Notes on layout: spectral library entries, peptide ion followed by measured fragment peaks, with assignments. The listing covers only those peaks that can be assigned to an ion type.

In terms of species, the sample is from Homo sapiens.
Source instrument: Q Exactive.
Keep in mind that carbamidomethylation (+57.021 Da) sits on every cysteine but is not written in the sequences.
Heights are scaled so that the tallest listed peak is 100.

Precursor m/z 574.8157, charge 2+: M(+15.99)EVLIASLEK
84.045	10	imm. E-H2O
84.081	17	imm. K-NH3
86.097	100	imm. L/I
129.102	26	y1-H2O
130.086	11	y1-NH3
147.113	16	y1
157.133	24	int. IA-CO
185.129	13	int. IA
249.090	22	a2
277.085	34	b2
376.151	44	b3
476.275	15	y4
542.813	27	precursor-CH4SO^2
543.323	17	precursor-CH4SO^2 isotope
547.309	26	y5
660.388	17	y6
773.475	42	y7
872.547	12	y8
Reliability: 99%